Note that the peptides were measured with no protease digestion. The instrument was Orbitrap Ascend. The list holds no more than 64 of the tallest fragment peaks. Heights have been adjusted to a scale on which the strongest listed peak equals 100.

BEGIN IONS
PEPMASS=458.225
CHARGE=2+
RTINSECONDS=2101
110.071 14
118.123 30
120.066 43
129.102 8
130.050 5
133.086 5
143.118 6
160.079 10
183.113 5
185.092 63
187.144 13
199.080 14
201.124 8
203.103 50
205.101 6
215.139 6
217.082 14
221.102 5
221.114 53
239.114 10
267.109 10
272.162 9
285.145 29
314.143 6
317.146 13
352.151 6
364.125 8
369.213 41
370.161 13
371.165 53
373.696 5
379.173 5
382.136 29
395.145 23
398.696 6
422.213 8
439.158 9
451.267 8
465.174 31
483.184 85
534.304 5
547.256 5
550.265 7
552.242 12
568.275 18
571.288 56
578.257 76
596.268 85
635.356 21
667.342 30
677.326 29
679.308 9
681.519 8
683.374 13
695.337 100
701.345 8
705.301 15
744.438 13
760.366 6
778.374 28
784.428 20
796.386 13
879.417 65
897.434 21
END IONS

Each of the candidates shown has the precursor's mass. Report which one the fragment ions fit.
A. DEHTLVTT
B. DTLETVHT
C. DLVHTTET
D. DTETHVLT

A, that is, DEHTLVTT. How many b and y ions match? 8 for A, 4 for B, 4 for C and 4 for D.

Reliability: very high
Matched peaks:
120.066	y1
221.114	y2
382.136	b3
483.184	b4
596.268	b5
695.337	b6
796.386	b7
398.696	b7++
203.103	y2-H2O
364.125	b3-H2O
465.174	b4-H2O
578.257	b5-H2O
677.326	b6-H2O
778.374	b7-H2O
217.082	a2
568.275	a5
667.342	a6
183.113	internal VT-H2O
187.144	internal TL-CO
201.124	internal VT
215.139	internal TL
221.102	internal HT-H2O
239.114	internal HT
267.109	internal EH
451.267	internal HTLV
110.071	immonium H
Likely also present: MTDKAPPGV (2+), giving y3 272.162, y4 369.213, b5 547.256, y7 683.374